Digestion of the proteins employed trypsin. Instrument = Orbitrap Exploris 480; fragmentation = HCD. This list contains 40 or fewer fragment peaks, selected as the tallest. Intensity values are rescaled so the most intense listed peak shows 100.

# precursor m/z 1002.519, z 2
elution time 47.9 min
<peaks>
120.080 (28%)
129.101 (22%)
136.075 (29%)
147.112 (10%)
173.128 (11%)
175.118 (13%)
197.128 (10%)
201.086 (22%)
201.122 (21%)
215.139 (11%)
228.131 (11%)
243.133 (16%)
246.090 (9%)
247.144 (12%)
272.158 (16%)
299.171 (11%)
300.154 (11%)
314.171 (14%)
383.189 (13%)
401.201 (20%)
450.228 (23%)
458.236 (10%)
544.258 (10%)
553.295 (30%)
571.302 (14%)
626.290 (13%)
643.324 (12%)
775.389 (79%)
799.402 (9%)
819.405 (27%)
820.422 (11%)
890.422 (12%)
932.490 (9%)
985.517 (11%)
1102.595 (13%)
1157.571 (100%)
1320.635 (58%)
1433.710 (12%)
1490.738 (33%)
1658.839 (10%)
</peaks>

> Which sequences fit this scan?
Q[Deamidated]IASLGIYPAVDPLDSTSR (prob. 0.99)

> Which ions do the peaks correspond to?
175.118  y1
450.228  y4
775.389  y7
890.422  y8
1157.571  y11
1320.635  y12
1433.710  y13
1490.738  y14
243.133  b2
314.171  b3
401.201  b4
571.302  b6
383.189  b4-H2O
553.295  b6-H2O
215.139  a2
173.128  internal SL-CO
201.122  internal SL
272.158  internal IAS
136.075  imm. Y